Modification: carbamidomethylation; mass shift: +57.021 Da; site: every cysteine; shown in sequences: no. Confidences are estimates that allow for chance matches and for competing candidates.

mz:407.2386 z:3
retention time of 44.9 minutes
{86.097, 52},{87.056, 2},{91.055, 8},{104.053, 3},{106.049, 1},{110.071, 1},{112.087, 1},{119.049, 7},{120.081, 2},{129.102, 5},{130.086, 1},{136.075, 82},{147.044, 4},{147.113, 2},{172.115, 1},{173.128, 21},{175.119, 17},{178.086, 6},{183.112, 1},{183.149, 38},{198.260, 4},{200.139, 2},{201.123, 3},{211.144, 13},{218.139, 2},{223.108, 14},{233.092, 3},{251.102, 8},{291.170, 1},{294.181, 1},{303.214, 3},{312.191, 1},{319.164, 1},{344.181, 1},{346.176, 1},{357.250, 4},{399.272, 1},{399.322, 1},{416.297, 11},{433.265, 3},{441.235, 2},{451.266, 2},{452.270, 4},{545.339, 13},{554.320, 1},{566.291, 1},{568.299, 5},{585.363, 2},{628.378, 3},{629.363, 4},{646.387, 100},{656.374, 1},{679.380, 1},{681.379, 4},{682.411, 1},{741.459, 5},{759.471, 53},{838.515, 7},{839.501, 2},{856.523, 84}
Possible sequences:
#1 YSIPLTELKR (confidence 0.99)
Modifications: none; Precursor mass error: -2.7 ppm; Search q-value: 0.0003; From protein: GDNF domain-containing protein (A0A5K4F6R0); Residues: 36-45
Matched peaks:
175.119: y1 +R
303.214: y2 +K
416.297: y3 +L
545.339: y4 +E
646.387: y5 +T
759.471: y6 +L
856.523: y7 +P
251.102: b2 +YS
399.272: y3-NH3
200.139: y3-NH3(2+)
628.378: y5-H2O
629.363: y5-NH3
741.459: y6-H2O
838.515: y7-H2O
839.501: y7-NH3
233.092: b2-H2O
346.176: b3-H2O
223.108: a2
173.128: int SI-CO
183.112: int SI-H2O
183.149: int IP-CO
201.123: int SI
211.144: int IP
294.181: int PLT-H2O
312.191: int PLT
344.181: int LTE
441.235: int PLTE
554.320: int PLTEL
682.411: int PLTELK
86.097: imm L/I
112.087: imm R-NH3
136.075: imm Y

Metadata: The sample was prepared from Schistosoma mansoni. Sample details: material: esophageal fragment of adult worm; time: adult, 45 days after mouse infection. Digestion: trypsin. Data were collected on Q Exactive HF.